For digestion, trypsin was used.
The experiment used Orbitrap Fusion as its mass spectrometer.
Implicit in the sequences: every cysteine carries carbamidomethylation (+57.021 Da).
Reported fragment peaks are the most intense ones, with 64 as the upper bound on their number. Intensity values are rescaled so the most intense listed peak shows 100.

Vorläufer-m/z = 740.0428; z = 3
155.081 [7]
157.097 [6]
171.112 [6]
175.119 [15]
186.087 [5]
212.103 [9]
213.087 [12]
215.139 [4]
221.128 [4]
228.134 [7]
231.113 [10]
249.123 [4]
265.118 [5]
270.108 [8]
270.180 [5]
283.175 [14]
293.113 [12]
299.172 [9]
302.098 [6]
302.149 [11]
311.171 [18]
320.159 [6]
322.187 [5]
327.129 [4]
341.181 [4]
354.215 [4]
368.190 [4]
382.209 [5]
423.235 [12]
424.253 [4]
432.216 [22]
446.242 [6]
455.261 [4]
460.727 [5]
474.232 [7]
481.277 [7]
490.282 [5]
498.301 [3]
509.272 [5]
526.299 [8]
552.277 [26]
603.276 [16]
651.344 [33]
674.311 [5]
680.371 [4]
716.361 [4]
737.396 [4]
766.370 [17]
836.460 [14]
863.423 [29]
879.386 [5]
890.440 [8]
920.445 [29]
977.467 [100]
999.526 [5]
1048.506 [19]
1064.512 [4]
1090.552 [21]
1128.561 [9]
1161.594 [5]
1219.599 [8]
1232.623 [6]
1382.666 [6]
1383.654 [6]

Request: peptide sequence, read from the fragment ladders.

The precursor sits at m/z 740.0428 with charge 3+, so the neutral mass is 2217.107 Da.

The y series goes from the C-terminus, and its starting value is water plus a proton (19.018):
y1 175.119: +156.101 = R
y2 322.187: +147.068 = F
y3 423.235: +101.048 = T
y4 552.277: +129.042 = E
y5 651.344: +99.067 = V
y6 766.370: +115.026 = D
y7 863.423: +97.053 = P
y8 920.445: +57.022 = G
y9 977.467: +57.022 = G
y10 1090.552: +113.085 = L/I
y11 1219.599: +129.047 = E
y12 1382.666: +163.067 = Y
MH+ exceeds the last y ion by 835.45, corresponding to an unassigned stretch

b ladder, starting at 1.007 for a proton, read from the N-terminus:
b ion 157.097: +156.090 = maybe R, or G + V; order not shown
b ion 270.180: +113.083 = L/I
b ion 455.261: +185.081 = maybe A + N, or G + Q; order not shown
b ion 526.299: +71.038 = A
b ion 680.371: +154.072 = maybe G + P; order not shown
b ion 737.396: +57.025 = G
b ion 836.460: +99.064 = V
b ion 999.526: +163.066 = Y
b ion 1128.561: +129.035 = E

The steps fix (156.090 Da)L(185.081 Da)A(154.072 Da)GVYELGGPDVETFR, where a mass stands for residues that they leave open. Read L as L or I.

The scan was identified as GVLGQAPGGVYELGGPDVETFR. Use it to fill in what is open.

- GV: calculated 156.090, observed 156.090
- GQ: calculated 185.080, observed 185.081
- PG: calculated 154.074, observed 154.072
Calculated mass 2217.107 Da; observed 2217.107 Da.

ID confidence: almost certain
Peak labels: 175.119 [y_1] | 322.187 [y_2] | 423.235 [y_3] | 552.277 [y_4] | 651.344 [y_5] | 766.370 [y_6] | 863.423 [y_7] | 432.216 [y_7++] | 920.445 [y_8] | 460.727 [y_8++] | 977.467 [y_9] | 1090.552 [y_10] | 1219.599 [y_11] | 1382.666 [y_12] | 157.097 [b_2] | 270.180 [b_3] | 455.261 [b_5] | 526.299 [b_6] | 680.371 [b_8] | 737.396 [b_9] | 836.460 [b_10] | 999.526 [b_11] | 1128.561 [b_12] | 509.272 [b_6-NH3] | 498.301 [a_6] | 155.081 [int(PG)] | 171.112 [int(LG)] | 186.087 [int(GQ)] | 212.103 [int(PGG)] | 213.087 [int(PD)] | 228.134 [int(LGG)] | 265.118 [int(YE-CO)] | 270.108 [int(GPD)] | 293.113 [int(YE)] | 299.172 [int(LGQ)] | 311.171 [int(PGGV)] | 327.129 [int(GGPD)] | 474.232 [int(PGGVY)] | 603.276 [int(PGGVYE)]
Likely co-fragmented peptide: FTALASGEVDMLAR [z=2] - 249.123 [b_2] | 320.159 [b_3] | 490.282 [y_4] | 890.440 [y_8] | 1048.506 [y_10] | 1161.594 [y_11] | 1232.623 [y_12]